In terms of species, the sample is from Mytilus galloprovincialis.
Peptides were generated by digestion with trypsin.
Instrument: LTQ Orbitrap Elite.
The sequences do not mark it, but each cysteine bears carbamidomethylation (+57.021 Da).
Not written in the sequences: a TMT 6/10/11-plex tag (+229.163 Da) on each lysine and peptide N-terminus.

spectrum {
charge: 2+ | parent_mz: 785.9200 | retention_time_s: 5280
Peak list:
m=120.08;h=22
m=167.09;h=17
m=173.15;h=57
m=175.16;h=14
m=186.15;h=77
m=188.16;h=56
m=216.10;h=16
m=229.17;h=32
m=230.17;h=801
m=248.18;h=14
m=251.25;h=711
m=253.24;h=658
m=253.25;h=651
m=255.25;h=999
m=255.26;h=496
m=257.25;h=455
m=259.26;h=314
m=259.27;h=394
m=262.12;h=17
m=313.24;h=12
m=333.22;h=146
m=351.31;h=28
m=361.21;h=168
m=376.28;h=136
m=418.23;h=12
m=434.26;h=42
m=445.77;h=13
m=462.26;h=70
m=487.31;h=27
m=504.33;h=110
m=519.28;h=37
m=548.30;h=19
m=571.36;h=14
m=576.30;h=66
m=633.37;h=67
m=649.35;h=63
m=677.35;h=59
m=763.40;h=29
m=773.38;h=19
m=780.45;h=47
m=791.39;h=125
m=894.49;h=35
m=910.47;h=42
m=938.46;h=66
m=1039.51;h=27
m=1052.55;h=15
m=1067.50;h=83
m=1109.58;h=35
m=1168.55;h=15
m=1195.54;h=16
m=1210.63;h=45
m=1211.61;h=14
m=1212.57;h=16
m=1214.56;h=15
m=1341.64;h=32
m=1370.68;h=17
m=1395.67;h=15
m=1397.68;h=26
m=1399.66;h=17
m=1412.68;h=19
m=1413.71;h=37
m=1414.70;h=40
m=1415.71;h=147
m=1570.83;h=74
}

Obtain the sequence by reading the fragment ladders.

The precursor m/z of 785.9200 at charge 2+ translates to a neutral mass of 1569.825 Da.

Reading the y ions from the C-terminus, with water plus a proton (19.018) as the start:
y1 376.28: +357.26 = K(+229.16)
y2 504.33: +128.05 = Q
y3 633.37: +129.04 = E
y4 780.45: +147.08 = F
y5 894.49: +114.04 = N
y7 1052.55: +158.06 = a gap (could be A + S, or G + T, in either order)
y8 1109.58: +57.03 = G
y9 1210.63: +101.05 = T
Final y -> MH+: 360.20 = M with the terminal +229.16

b series, N-terminal residue first, counted from a proton (1.007):
b1 361.21: +360.20 = M with the terminal +229.16
b2 462.26: +101.05 = T
b3 519.28: +57.02 = G
b4 576.30: +57.02 = G
b5 677.35: +101.05 = T
b6 791.39: +114.04 = N
b7 938.46: +147.07 = F
b8 1067.50: +129.04 = E
What remains between the final b ion and the whole peptide (MH+, less water)? 485.32 = a gap (could be K(+229.16) + Q, in either order)

Matched peptide: MTGGTNFEQK. Calculated mass: 1569.823 Da.

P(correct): 99%
Fragment assignments:
120.08 → imm. F
230.17 → intact tag
333.22 → a(1)
361.21 → b(1)
376.28 → y(1)
434.26 → a(2)
462.26 → b(2)
487.31 → y(2)-NH3
504.33 → y(2)
519.28 → b(3)
548.30 → a(4)
576.30 → b(4)
633.37 → y(3)
649.35 → a(5)
677.35 → b(5)
763.40 → a(6)
773.38 → b(6)-H2O
780.45 → y(4)
791.39 → b(6)
894.49 → y(5)
910.47 → a(7)
938.46 → b(7)
1039.51 → a(8)
1052.55 → y(7)
1067.50 → b(8)
1109.58 → y(8)
1210.63 → y(9)
1570.83 → precursor